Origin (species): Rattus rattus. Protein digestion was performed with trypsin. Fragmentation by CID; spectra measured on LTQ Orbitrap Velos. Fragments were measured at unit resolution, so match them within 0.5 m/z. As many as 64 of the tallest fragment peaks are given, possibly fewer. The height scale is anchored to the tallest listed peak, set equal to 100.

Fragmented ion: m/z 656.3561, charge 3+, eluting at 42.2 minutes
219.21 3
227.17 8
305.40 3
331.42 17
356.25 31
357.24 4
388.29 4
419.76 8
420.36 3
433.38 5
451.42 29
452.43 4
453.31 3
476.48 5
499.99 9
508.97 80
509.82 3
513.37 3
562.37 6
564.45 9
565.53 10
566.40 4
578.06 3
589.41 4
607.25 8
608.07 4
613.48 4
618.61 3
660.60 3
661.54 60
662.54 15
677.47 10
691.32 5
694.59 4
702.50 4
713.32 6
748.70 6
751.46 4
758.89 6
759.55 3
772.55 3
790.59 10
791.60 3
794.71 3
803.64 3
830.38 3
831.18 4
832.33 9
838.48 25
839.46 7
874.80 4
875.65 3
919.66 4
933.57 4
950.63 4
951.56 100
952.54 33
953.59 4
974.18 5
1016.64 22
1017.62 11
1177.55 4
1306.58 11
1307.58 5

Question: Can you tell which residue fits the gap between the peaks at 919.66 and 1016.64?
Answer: They sit 96.98 apart, and that matches proline (P) (residue mass 97.05).

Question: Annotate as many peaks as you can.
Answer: {"331.42": "y_3^2", "451.42": "y_1", "452.43": "y_1+i", "476.48": "b_6^2", "499.99": "y_6-H2O^2", "508.97": "y_6^2", "562.37": "b_3", "564.45": "y_2", "565.53": "y_7^2", "589.41": "b_8^2", "661.54": "y_3", "662.54": "y_3+i", "691.32": "b_4", "702.50": "b_10^2", "772.55": "y_4-H2O", "790.59": "y_4", "791.60": "y_4+i", "803.64": "y_11^2", "838.48": "b_5", "839.46": "b_5+i", "919.66": "y_5", "933.57": "b_6-H2O", "951.56": "b_6", "952.54": "b_6+i", "1016.64": "y_6", "1017.62": "y_6+i", "1177.55": "b_8", "1306.58": "b_9", "1307.58": "b_9+i"}

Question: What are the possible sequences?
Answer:
* (+304.21)-GAEEM(+15.99)LPEEPLK(+304.21) [99%]

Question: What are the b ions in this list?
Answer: b3, b4, b5, b6, b8, b9 and b10.

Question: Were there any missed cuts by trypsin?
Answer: There are none.